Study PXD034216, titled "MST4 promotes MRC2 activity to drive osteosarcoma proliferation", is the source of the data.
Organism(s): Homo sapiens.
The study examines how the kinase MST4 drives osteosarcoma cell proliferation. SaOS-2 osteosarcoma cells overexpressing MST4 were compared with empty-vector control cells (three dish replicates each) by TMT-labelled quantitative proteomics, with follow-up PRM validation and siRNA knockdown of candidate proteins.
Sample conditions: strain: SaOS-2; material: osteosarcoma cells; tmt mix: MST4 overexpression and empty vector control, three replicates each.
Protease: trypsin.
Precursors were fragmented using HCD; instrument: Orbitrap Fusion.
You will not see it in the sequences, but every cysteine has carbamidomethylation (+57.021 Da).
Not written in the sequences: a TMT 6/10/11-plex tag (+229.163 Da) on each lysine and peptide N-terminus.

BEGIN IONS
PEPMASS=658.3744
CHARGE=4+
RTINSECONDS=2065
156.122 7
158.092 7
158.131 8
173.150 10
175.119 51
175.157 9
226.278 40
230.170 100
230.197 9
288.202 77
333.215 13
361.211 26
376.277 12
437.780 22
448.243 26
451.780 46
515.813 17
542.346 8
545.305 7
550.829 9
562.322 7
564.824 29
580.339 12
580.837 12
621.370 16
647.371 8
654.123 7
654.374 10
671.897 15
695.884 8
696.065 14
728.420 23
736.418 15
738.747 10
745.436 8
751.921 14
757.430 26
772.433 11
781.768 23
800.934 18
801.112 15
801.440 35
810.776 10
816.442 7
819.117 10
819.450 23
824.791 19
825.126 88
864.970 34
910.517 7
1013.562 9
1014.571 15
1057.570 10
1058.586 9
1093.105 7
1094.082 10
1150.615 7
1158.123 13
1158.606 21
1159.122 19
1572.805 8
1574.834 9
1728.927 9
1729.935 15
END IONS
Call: MSPKPELTEEQKQEIR
Assignment confidence: 0.99
Runners-up: n/a
Theoretical neutral mass: 2629.4718 Da
Precursor error: -1.2 ppm
Backbone bonds with an ion: 14 of 15
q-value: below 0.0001
Source protein: Centrin-2 (CETN2, P41208)
Observed mass: 2629.468 Da
Order not shown by the fragments: P3-K4
Fragment assignments:
mz,ion
158.092,y1-NH3
175.119,y1
230.170,tag ion
288.202,y2
333.215,a1
361.211,b1
448.243,b2
451.780,b4(2+)
515.813,y6(2+)
542.346,int. SPK
564.824,b6(2+)
580.339,y7(2+)
580.837,y7(2+) iso1
621.370,b7(2+)
654.123,precursor-NH3(4+)
654.374,precursor-NH3(4+) iso1
671.897,b8(2+)
696.065,b12(3+)
728.420,y14(3+)
736.418,b9(2+)
738.747,b13(3+)
751.921,y10(2+)
757.430,y15(3+)
781.768,b14(3+)
800.934,b10(2+)
816.442,y11(2+)
819.450,b15(3+)
864.970,b11(2+)
1728.927,b11
1729.935,b11 iso1